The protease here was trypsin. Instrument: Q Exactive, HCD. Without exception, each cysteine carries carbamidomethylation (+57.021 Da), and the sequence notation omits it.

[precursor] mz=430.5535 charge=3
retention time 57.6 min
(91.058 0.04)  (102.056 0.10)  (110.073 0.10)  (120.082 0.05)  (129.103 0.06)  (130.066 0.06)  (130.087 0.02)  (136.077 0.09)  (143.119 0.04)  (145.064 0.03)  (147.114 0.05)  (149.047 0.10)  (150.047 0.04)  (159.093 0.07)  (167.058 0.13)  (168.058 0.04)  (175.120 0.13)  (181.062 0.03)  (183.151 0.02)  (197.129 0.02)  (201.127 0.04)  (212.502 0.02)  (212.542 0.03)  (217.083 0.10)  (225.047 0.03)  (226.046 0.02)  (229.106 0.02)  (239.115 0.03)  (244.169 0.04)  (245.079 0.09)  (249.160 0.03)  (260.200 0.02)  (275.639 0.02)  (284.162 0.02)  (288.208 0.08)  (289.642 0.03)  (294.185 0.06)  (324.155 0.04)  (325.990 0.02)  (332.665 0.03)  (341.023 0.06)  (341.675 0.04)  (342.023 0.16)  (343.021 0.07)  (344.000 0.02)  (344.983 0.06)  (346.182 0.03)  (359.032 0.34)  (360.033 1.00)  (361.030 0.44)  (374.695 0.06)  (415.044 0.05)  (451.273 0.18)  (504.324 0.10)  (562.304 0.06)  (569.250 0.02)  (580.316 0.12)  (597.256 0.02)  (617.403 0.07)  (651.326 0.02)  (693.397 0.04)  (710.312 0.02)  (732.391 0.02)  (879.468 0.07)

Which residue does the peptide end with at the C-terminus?
Arginine, symbol R.

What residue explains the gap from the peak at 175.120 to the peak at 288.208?
The spacing comes out at 113.088. That corresponds to leucine or isoleucine (L/I), residue mass 113.084.

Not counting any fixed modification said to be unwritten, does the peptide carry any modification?
No, there is none to report.

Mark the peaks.
175.12 y1, 288.21 y2, 451.27 y3, 580.32 y4, 693.40 y5, 879.47 y6, 597.26 b5, 710.31 b6, 562.30 y4-H2O, 145.06 a2, 569.25 a5, 102.06 imm E, 110.07 imm H, 136.08 imm Y, 159.09 imm W

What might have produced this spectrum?
1) DGTHWLEYIR (confidence 99%)

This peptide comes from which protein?
Phosphatidylinositol-3-phosphate phosphatase MTMR1 (MTMR1, Q13613), residues 405 to 414.

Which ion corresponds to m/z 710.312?
The ion at m/z 710.312 is b6, corresponding to the first 6 residues (DGTHWL), charge 1+.